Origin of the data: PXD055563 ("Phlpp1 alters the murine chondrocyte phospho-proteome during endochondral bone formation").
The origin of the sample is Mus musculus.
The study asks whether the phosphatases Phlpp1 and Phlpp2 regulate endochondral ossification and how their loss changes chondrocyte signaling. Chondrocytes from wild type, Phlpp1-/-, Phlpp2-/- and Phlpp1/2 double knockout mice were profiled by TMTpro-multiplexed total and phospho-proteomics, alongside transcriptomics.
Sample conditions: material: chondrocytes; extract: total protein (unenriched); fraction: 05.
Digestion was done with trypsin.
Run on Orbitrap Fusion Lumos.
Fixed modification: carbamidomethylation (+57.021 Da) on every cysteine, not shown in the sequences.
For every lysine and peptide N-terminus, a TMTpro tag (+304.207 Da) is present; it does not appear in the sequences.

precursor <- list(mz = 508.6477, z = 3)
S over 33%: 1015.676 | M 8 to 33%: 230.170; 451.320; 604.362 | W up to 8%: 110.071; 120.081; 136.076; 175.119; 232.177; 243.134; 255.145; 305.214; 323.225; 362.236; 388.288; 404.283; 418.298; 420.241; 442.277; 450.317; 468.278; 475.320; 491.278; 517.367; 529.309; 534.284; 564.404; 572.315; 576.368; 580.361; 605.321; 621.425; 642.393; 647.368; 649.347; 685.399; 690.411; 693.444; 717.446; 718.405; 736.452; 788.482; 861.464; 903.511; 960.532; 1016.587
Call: GLELAN(deam)GIK (very strong)
Modified residues: deamidation on N6; Elemental formula: C56[13C]14H120N12[15N]4O20; Precursor error: -0.2 ppm; From protein: Insulin-degrading enzyme (Ide, Q9JHR7); Residues: 66-74; Neutral mass: 1522.921 Da; Order not shown by the fragments: none
Annotated peaks: y1 = 451.320; b3 = 604.362; b4 = 717.446; tag ion = 305.214; b2 = 475.320; b7 = 960.532; b1 = 362.236; y3 = 621.425; y2 = 564.404; y4 = 736.452; a3 = 576.368; b5 = 788.482; b6 = 903.511